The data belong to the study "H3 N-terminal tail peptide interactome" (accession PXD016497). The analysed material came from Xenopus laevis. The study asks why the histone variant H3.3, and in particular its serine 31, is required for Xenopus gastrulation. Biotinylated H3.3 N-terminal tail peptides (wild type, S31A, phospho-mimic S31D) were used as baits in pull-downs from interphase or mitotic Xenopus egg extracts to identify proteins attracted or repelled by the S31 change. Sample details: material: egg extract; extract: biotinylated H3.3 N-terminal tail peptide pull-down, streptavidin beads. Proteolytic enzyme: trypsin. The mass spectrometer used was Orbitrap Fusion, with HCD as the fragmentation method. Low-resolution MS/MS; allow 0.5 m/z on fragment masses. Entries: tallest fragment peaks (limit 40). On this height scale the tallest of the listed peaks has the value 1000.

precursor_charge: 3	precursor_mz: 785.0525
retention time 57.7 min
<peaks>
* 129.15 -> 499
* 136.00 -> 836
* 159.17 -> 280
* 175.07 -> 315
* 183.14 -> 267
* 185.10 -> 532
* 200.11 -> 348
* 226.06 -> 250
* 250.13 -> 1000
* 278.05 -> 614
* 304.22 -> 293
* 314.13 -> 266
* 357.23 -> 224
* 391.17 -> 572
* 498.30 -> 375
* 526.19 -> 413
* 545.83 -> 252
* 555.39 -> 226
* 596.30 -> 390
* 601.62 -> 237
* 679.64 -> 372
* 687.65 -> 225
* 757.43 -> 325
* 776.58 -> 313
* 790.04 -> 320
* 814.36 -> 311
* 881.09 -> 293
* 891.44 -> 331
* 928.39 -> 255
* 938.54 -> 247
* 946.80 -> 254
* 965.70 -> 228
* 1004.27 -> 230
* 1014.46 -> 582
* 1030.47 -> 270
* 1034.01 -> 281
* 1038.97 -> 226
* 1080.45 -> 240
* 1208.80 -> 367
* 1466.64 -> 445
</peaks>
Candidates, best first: {"NYIAQNAIDAAENGEFTEVKR": "90%"}
Elemental formula: C101H157N29O36; Share of listed intensity explained: 35%; Bond coverage: 7 of 20; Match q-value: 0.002; Neutral mass: 2352.136 Da; Order not fixed by the main ion series: N1-Y2, Q5-A7, I8-A11, E12-N13, G14-K20
Fragment ions: {"175.07": "y1", "965.70": "y8", "1208.80": "y10", "790.04": "y14^2", "946.80": "y17^2", "1038.97": "y19^2", "278.05": "b2", "391.17": "b3", "757.43": "b7-H2O", "250.13": "a2", "136.00": "immonium Y"}